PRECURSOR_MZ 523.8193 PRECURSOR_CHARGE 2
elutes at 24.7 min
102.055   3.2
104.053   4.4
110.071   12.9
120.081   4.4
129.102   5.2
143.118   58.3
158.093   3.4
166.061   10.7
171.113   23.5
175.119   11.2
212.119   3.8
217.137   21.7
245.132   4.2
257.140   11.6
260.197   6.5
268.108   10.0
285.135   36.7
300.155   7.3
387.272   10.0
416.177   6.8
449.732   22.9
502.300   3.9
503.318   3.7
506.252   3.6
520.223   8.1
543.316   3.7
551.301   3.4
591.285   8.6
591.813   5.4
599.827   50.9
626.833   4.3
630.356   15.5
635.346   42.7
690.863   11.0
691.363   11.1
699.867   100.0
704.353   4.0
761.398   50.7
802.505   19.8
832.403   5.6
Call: MISIVKDLK [90%]
PTMs: none; Chemical formula: C47H87N11O13S; Calculated monoisotopic mass: 1045.6206 Da; Intensity explained: 10%; Bonds covered: 3 of 8; Protein: Formate acetyltransferase (Amuc_1543, B2ULH7); Organism: Akkermansia muciniphila; Measured neutral mass: 1045.624 Da; Order taken from the database: M1-I2, S3-V5, K6-D7, L8-K9
Fragment assignments:
| m/z | ion |
|---|---|
| 104.053 | imm. M |
| 129.102 | y1-H2O |
| 217.137 | a2 |
| 245.132 | b2 |
| 260.197 | y2 |
| 503.318 | y4 |
| 802.505 | y7 |
Apparently also in the isolation window: FHMQDVLR [z=2] - y1 175.119, b2 285.135, y3 387.272, b3 416.177, y4 502.300, y5 630.356, y6 761.398

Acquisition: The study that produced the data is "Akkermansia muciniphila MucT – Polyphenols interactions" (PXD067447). Source organism: Akkermansia muciniphila ATCC BAA-835. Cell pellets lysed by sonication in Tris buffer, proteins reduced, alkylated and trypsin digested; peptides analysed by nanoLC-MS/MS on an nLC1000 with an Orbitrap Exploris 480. Digestion was done with trypsin. Fragment spectra were generated by HCD and measured on Orbitrap Exploris 480.